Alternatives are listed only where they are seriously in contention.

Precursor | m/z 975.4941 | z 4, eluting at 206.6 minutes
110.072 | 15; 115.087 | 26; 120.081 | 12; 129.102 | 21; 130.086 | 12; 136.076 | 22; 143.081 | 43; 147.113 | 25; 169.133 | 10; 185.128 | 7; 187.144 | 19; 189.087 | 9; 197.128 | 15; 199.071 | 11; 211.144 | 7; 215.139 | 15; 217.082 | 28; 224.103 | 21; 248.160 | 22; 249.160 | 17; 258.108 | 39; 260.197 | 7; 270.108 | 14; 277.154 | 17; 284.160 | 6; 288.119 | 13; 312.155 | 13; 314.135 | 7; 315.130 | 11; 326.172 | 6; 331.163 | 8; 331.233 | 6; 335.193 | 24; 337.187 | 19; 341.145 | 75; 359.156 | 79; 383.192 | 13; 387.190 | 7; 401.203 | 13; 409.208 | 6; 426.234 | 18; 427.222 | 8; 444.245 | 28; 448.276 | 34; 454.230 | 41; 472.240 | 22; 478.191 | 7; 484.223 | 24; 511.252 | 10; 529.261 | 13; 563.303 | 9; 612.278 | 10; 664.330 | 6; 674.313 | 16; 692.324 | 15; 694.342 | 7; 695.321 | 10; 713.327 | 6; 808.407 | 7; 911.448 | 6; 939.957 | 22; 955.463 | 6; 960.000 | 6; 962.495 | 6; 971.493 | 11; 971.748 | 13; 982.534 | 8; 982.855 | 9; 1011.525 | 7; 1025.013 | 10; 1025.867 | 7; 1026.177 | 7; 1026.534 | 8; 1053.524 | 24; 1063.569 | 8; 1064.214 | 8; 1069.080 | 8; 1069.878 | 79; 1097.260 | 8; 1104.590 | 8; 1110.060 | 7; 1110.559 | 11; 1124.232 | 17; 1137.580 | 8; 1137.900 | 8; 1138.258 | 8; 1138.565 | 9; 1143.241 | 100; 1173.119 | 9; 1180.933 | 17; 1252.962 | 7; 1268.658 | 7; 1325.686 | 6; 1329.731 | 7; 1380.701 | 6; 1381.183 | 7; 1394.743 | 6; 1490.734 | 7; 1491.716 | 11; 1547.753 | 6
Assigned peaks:
115.087 a2
129.102 y1-H2O
130.086 y1-NH3
136.076 imm Y
143.081 b2
147.113 y1
169.133 PV-CO internal
185.128 AL internal
187.144 TI-CO internal
189.087 ST internal
197.128 PV internal
199.071 DT-H2O internal
215.139 TI internal
217.082 DT internal
248.160 y2
258.108 b3
270.108 ADT-H2O internal
288.119 ADT internal
331.163 a4
335.193 y3
341.145 b4-H2O
359.156 b4
387.190 DTIG internal
401.203 ADTI internal
444.245 a5
448.276 y4
454.230 b5-H2O
472.240 b5
511.252 b6-H2O
529.261 b6
563.303 y5
664.330 a7
674.313 b7-H2O
692.324 b7
694.342 y6
911.448 y16²⁺
939.957 y17²⁺
1025.013 y19²⁺
1053.524 y20²⁺
1069.878 y30³⁺
1110.060 y21²⁺
1110.559 y21²⁺+i
1124.232 y31³⁺
1143.241 y32³⁺
1180.933 y33³⁺
1252.962 y35³⁺
Shortlist: {"AADTIGYPVMIRSAYALGGLGSGIC[Carbamidomethyl]PNRETLMDLSTK": "good"}
PTMs: carbamidomethylation on C25
Elemental formula: C168H276N46O54S3
Calculated mass: 3897.9427 Da
Error: +1.2 ppm
Share of listed intensity explained: 68%
Cleavages seen: 17 of 36
Protein: Carbamoyl-phosphate synthase [ammonia], mitochondrial (CPS1, P31327)
Residues: 576-612
Protein's organism: Homo sapiens
Precursor neutral mass: 3897.947 Da
Residues the ladder does not order: P8-A16, G19-L20, S22-L31

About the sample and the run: Derived from Homo sapiens. Experimental condition: method: Q Exactive, LC-MS/MS. The sample was digested using trypsin. Precursors were fragmented using HCD.